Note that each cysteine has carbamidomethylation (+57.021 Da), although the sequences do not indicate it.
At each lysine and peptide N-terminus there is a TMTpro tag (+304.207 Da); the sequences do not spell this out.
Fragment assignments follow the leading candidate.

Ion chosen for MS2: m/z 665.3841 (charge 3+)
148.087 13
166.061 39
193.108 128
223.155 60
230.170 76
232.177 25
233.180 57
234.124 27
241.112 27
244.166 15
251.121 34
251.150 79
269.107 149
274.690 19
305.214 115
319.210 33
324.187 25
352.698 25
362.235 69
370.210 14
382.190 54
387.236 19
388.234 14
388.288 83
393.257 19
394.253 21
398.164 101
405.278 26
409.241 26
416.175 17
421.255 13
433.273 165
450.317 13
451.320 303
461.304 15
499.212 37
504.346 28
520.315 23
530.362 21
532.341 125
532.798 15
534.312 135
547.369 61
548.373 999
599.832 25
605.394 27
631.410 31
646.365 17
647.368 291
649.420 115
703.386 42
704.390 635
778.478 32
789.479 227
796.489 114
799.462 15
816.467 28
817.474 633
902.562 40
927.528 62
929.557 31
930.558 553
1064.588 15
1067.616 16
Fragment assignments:
y_1 +K 451.320
y_2 +P 548.373
y_2++ 274.690
y_3 +T 649.420
y_4 +F 796.489
y_5 +M 927.528
y_6 +H 1064.588
y_6++ 532.798
b_1 +G 362.235
b_2 +A 433.273
b_3 +V 532.341
b_4 +D 647.368
b_5 +G 704.390
b_6 +I 817.474
b_7 +L 930.558
b_8 +H 1067.616
b_8++ 534.312
b_9++ +M 599.832
y_2-H2O 530.362
y_3-H2O 631.410
y_4-H2O 778.478
b_6-H2O 799.462
a_2 405.278
a_3 504.346
a_6 789.479
a_7 902.562
internal-LH-CO 223.155
internal-HM-CO 241.112
internal-LH 251.150
internal-HM 269.107
internal-LHM 382.190
internal-HMF 416.175
internal-GILH 421.255
tag ion 305.214
Top hit: GAVDGILHMFTPK (0.99)
Mods: only the fixed ones | Calculated monoisotopic mass: 1993.1316 Da | Taxon: Rattus norvegicus | Neutral mass: 1993.130 Da

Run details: This one is from Rattus norvegicus. Sample details: material: whole brain. Digestion protease: trypsin. Spectra were recorded on Orbitrap Fusion using HCD fragmentation.